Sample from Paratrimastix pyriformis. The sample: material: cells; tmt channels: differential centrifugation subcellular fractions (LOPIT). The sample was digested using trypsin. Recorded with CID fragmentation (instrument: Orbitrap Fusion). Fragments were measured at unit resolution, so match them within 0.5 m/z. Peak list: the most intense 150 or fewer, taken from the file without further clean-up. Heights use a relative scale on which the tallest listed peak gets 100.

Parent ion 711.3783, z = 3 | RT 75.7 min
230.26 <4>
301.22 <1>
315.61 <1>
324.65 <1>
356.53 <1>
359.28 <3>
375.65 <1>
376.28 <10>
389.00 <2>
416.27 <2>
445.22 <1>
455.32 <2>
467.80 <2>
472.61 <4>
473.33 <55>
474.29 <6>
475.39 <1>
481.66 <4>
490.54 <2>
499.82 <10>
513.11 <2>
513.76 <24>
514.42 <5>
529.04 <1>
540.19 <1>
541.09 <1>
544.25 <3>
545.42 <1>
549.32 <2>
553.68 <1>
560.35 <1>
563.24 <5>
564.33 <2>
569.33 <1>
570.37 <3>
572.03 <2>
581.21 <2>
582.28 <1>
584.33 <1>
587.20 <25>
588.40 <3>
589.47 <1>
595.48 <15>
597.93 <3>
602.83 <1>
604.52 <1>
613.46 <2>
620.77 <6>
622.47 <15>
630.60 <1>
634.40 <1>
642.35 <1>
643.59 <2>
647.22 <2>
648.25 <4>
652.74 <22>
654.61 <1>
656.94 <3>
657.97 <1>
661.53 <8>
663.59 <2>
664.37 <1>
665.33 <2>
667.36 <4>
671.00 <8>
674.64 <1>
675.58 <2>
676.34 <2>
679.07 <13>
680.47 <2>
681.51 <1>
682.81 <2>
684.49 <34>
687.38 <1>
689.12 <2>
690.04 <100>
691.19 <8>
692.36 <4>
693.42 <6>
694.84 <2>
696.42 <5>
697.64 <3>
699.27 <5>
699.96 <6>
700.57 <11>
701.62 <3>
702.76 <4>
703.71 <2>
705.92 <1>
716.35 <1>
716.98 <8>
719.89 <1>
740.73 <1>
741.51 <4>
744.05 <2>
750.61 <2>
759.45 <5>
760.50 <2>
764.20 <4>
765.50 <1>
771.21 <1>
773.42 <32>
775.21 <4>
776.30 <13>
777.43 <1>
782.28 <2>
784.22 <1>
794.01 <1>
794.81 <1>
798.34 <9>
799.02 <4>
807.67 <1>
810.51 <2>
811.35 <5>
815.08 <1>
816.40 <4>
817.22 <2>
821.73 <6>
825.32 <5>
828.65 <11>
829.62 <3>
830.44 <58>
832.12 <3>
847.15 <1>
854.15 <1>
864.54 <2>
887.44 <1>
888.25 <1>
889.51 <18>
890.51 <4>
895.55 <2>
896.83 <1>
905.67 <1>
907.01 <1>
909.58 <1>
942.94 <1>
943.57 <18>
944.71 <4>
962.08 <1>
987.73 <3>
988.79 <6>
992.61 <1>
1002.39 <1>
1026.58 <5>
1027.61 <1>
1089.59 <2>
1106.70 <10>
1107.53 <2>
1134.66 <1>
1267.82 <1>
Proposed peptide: (tmt)-EM(ox)AAQIHYDQLNPK(tmt) (99%)
Modifications: a TMT 6/10/11-plex tag on the N-terminus, oxidation on M2 and a TMT 6/10/11-plex tag on K14 | Elemental formula: C88[13C]8H152N22[15N]2O28S | Calculated mass: 2131.1138 Da | Precursor error: -0.3 ppm | Share of listed intensity explained: 48% | Backbone bonds with an ion: 10 of 13 | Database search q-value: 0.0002 | Source protein: Highly reducing polyketide synthase sdnO (PAPYR_8743, A0ABQ8UFG9) | Observed mass: 2131.113 Da | Order not shown by the fragments: E1-A4
Peak assignments:
376.28	y1
473.33	y2
474.29	y2 13C
513.76	b7 2+
570.37	y3-NH3
587.20	y3
588.40	y3 13C
595.48	b8 2+
622.47	y8 2+
648.25	b4
652.74	b9 2+
679.07	y9 2+
700.57	y4
701.62	y4 13C
716.98	b10 2+
773.42	b11 2+
776.30	b5
777.43	b5 13C
810.51	y5-H2O
828.65	y5
829.62	y5 13C
830.44	b12 2+
889.51	b6
890.51	b6 13C
943.57	y6
944.71	y6 13C
1026.58	b7
1027.61	b7 13C
1106.70	y7
1107.53	y7 13C